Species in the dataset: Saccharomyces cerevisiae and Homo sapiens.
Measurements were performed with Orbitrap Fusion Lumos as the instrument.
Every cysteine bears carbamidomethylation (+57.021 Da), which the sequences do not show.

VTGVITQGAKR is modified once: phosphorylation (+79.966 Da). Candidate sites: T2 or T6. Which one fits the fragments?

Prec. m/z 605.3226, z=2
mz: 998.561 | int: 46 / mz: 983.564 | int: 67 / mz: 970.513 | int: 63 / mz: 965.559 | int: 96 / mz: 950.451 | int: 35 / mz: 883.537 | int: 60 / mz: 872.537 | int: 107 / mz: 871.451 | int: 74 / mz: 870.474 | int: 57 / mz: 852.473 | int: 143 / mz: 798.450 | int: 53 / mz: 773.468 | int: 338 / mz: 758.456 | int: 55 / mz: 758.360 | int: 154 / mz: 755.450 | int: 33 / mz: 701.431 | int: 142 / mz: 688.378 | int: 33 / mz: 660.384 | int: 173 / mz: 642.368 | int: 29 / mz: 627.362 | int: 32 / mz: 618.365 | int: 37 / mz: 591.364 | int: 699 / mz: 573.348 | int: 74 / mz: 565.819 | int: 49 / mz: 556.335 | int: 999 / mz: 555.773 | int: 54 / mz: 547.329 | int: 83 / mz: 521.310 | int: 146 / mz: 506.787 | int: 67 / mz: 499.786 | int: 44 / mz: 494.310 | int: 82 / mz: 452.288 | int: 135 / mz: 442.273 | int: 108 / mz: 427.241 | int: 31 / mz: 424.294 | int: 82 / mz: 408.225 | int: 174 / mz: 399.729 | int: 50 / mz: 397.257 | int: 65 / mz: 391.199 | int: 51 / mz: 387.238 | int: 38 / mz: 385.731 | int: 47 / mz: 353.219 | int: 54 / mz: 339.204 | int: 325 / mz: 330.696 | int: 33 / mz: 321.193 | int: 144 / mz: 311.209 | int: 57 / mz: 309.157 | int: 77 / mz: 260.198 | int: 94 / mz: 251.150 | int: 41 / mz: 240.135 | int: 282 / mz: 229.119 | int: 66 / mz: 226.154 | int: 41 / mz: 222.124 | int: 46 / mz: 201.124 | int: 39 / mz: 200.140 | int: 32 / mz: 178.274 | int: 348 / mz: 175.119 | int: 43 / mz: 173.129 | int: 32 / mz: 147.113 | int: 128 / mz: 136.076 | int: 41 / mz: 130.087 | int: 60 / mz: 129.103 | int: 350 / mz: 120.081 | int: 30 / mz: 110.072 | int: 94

Compatible with y6+ at 660.384, y7+ at 773.468 and y8+ at 872.537: T2. Not compatible: T6. T2 bears the modification, and the peptide is VT(ph)GVITQGAKR.

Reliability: firm
Interpreted peaks:
y1+ 175.119
b3-H3PO4+ 240.135
y6++ 330.696
b4-H3PO4+ 339.204
y7++ 387.238
int VITQ 442.273
b5-H3PO4+ 452.288
parent-H3PO4++ 556.335
y6-H2O+ 642.368
y6+ 660.384
y7-H2O+ 755.450
y7+ 773.468
y8+ 872.537